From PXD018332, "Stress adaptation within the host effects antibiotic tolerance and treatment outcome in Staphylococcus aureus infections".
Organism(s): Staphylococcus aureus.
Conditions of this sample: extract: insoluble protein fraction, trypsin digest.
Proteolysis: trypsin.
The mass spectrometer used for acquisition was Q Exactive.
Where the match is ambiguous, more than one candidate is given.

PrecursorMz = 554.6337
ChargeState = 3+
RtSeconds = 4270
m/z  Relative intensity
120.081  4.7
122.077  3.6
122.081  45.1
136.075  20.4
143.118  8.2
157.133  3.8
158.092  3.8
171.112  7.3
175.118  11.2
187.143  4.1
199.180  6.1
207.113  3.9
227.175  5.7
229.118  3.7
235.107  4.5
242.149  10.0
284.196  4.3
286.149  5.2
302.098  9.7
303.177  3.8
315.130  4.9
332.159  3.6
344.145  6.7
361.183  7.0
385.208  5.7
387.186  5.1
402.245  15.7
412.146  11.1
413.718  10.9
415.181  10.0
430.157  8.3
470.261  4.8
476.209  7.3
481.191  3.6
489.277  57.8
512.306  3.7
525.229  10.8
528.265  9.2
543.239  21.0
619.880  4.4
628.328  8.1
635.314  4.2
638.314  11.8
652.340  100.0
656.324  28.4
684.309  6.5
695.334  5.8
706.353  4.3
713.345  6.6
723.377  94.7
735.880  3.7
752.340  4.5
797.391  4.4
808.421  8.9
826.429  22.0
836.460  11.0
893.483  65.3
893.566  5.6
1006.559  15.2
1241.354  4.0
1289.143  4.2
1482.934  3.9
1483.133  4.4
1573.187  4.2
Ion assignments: 175.118 is y1, 303.177 is y2, 402.245 is y3, 489.277 is y4, 652.340 is y5, 723.377 is y6, 836.460 is y7, 893.483 is y8, 1006.559 is y9, 315.130 is b3, 430.157 is b4, 543.239 is b5, 656.324 is b6, 826.429 is b8, 158.092 is y1-NH3, 286.149 is y2-NH3, 635.314 is y5-NH3, 706.353 is y6-NH3, 412.146 is b4-H2O, 525.229 is b5-H2O, 638.314 is b6-H2O, 808.421 is b8-H2O, 628.328 is a6, 143.118 is int. IG-CO, 171.112 is int. IG, 199.180 is int. LI-CO, 207.113 is int. AY-CO, 227.175 is int. LI, 229.118 is int. DL, 235.107 is int. AY, 242.149 is int. GLA, 284.196 is int. IIG, 302.098 is int. ADD, 344.145 is int. DDL, 415.181 is int. ADDL, 136.075 is immonium Y
Assignment: QADDLIIGLAYSVQR
Confidence in the match: 99%
Modified residues: none
Error: +0.5 ppm
Protein: Fructose-1,6-bisphosphatase class 3 (fbp, Q99RB9)
Protein positions: 181-195
Organism: Staphylococcus aureus
Neutral mass: 1660.879 Da
Order not shown by the fragments: Q1-D3